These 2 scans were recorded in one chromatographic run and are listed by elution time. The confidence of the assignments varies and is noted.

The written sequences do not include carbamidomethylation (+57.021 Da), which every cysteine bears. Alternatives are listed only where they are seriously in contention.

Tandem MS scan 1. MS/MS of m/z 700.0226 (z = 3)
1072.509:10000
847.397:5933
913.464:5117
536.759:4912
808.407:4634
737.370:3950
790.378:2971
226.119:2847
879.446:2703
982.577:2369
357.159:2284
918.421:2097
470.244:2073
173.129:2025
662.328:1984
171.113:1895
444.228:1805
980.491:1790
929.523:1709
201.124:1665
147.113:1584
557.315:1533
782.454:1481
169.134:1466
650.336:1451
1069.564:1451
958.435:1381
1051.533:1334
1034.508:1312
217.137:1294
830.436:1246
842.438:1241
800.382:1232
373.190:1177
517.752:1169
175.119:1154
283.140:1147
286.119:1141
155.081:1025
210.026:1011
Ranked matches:
1. LMQALPMGALPQGPMQN(+0.98)ATK - tentative
2. LMQALPMGALPQGPMQ(+0.98)NATK - tentative
What each peak is (best match): 147.113 = y1+ | 155.081 = internal-GP | 217.137 = a2+ | 226.119 = internal-PQ | 283.140 = internal-PQG | 357.159 = internal-PMQ | 373.190 = b3+ | 444.228 = b4+ | 470.244 = internal-PMGAL | 536.759 = y10++ | 557.315 = b5+ | 662.328 = y19+++ | 790.378 = y7+ | 847.397 = y8+ | 913.464 = b9+ | 958.435 = y9-NH3+ | 1072.509 = y10+

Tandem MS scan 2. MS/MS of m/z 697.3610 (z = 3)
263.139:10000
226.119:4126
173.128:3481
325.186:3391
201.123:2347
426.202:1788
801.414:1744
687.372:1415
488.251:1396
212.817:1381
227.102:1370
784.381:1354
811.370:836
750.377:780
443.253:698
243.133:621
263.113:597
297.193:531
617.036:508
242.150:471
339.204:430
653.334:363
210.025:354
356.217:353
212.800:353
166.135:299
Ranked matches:
1. TVLELMNPEAQLPQVYPF isolated at M+1 - good
What each peak is: 173.128 = a2+ | 201.123 = b2+ | 226.119 = internal-PQ | 227.102 = internal-PE | 242.150 = internal-QL | 243.133 = internal-LE | 263.139 = y2+ | 325.186 = internal-PQV | 339.204 = internal-QLP | 356.217 = internal-LEL | 426.202 = y3+ | 443.253 = b4+ | 488.251 = internal-PQVY | 653.334 = y5+ | 687.372 = b6+ | 750.377 = y6+ | 784.381 = b7-NH3+ | 801.414 = b7+

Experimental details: Taxonomy: Homo sapiens. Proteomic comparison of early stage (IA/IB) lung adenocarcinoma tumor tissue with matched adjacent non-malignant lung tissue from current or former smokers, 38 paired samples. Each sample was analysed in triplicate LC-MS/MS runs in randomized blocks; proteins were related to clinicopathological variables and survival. Sample details: material: lung tissue; clinical group: lung adenocarcinoma tumor; method: nanoLC-MS/MS, Q Exactive Plus, data-dependent, label-free. For these spectra the fragmentation method was HCD.